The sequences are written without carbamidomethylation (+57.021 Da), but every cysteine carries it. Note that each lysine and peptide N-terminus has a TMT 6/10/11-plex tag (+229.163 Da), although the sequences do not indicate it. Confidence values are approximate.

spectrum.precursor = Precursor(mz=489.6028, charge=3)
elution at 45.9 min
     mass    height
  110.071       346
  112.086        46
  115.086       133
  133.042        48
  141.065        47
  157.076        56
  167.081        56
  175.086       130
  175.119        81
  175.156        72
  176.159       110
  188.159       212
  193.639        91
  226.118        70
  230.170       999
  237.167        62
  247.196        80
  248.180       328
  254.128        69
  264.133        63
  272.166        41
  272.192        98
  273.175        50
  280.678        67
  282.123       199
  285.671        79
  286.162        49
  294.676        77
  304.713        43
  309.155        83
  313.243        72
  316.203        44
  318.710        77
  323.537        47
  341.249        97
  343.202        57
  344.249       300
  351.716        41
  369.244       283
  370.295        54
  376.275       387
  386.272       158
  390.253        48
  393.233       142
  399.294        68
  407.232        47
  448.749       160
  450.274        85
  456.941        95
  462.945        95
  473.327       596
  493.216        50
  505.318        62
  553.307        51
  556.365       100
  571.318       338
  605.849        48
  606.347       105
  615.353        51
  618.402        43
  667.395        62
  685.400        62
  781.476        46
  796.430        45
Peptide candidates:
1) RHLY(ph)DPK [70%]
Observed mass: 1465.787 Da
Fragment assignments: 110.071 = imm(H), 112.086 = imm(R-NH3), 193.639 = b1²⁺, 230.170 = whole tag, 237.167 = y2²⁺, 318.710 = b3²⁺, 376.275 = y1, 386.272 = b1, 456.941 = prec-H3PO4³⁺, 473.327 = y2, 505.318 = b2-H2O, 618.402 = b3-H2O

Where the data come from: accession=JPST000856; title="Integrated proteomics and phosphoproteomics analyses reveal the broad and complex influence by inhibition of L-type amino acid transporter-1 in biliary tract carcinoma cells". The biological material was derived from Homo sapiens. Recorded for this sample: strain: KKU-213; material: biliary tract cancer cells; extract: IMAC phosphopeptide enrichment. The peptides result from digestion with trypsin. Mass spectrometer: Q Exactive.